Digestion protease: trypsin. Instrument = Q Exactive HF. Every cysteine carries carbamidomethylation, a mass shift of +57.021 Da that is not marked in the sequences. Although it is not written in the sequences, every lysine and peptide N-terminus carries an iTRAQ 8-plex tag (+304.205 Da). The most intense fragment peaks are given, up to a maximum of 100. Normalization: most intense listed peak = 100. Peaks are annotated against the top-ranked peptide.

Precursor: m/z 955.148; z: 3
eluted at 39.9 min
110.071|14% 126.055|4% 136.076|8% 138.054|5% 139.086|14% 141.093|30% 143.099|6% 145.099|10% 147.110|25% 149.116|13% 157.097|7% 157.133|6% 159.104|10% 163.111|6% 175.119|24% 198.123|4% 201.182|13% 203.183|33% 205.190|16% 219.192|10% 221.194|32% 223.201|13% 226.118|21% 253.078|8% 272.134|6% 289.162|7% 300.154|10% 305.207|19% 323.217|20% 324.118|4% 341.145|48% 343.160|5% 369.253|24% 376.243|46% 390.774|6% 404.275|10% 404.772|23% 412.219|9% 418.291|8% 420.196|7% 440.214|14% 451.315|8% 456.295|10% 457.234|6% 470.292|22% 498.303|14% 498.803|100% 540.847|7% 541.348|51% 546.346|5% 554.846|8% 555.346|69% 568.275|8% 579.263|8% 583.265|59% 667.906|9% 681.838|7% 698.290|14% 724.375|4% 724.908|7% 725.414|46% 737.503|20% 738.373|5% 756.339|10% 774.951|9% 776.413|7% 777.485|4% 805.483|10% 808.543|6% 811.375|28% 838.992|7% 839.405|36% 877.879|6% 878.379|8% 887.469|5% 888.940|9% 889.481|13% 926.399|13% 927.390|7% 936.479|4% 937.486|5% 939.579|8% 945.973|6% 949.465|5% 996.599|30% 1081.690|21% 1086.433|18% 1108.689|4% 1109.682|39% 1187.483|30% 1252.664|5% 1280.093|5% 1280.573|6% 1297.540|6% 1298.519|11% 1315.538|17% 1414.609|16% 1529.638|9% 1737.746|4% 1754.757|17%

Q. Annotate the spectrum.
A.
175.119 → y1 +R
289.162 → y2 +N
420.196 → y3 +M
583.265 → y4 +Y
698.290 → y5 +D
811.375 → y6 +I
926.399 → y7 +D
1086.433 → y8 +C
1187.483 → y9 +T
1315.538 → y10 +Q
1414.609 → y11 +V
1529.638 → y12 +D
1754.757 → y14 +PQ
877.879 → y14++
737.503 → b1 +K
369.253 → b1++
808.543 → b2 +A
404.772 → b2++
939.579 → b3 +M
470.292 → b3++
996.599 → b4 +G
498.803 → b4++
1109.682 → b5 +I
555.346 → b5++
667.906 → b7++ +PQ
725.414 → b8++ +D
774.951 → b9++ +V
838.992 → b10++ +Q
272.134 → y2-NH3
1297.540 → y10-H2O
1298.519 → y10-NH3
1737.746 → y14-NH3
546.346 → b5-H2O++
1081.690 → a5
949.465 → prec-NH3+++
198.123 → int. PQ-CO
226.118 → int. PQ
341.145 → int. PQD
343.160 → int. QDV
440.214 → int. PQDV
136.076 → immonium Y
878.379 → y14++ iso1

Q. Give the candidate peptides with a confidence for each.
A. KAMGIPQDVQTCDIDYMNR [0.99]

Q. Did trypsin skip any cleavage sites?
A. The missed-cleavage count is 1, with no cut after K1.